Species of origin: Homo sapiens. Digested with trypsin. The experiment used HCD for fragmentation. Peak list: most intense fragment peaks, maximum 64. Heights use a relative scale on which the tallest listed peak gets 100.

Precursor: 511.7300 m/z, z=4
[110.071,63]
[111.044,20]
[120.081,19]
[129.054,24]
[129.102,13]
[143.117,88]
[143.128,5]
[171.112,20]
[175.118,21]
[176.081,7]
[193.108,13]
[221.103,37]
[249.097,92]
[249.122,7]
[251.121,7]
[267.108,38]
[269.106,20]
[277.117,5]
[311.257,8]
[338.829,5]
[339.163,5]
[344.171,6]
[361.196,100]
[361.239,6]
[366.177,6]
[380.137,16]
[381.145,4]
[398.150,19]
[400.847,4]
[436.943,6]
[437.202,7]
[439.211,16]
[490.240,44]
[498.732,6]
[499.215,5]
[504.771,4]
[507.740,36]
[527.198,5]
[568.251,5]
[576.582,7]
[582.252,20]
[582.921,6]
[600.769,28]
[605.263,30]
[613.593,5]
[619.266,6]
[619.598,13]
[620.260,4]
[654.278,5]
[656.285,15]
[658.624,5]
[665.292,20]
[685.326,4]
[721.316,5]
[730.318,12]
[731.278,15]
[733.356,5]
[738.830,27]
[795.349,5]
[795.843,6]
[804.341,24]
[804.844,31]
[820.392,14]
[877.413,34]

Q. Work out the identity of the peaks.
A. y1 (175.118), y2 (361.196), y3 (490.240), y4 (605.263), y5 (733.356), y6 (820.392), y7 (877.413), y7²⁺ (439.211), y8²⁺ (507.740), y8³⁺ (338.829), y10²⁺ (600.769), y10³⁺ (400.847), y11²⁺ (665.292), y12²⁺ (738.830), y13²⁺ (804.341), y14³⁺ (582.252), y14⁴⁺ (436.943), b2 (171.112), b5 (568.251), y2-NH3 (344.171), y8-H2O²⁺ (498.732), y12-NH3²⁺ (730.318), a2 (143.117), int(EH-H2O) (249.097), int(FE-CO) (249.122), int(EH) (267.108), int(HM) (269.106), int(FE) (277.117), int(VEH) (366.177), int(EHM-H2O) (380.137), int(EHM) (398.150), H immonium (110.071), F immonium (120.081), y8³⁺ isotope (339.163), y13²⁺ isotope (804.844)

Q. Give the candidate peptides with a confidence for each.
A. AVEHMFEGEHGSKDEWR
Confidence: 0.99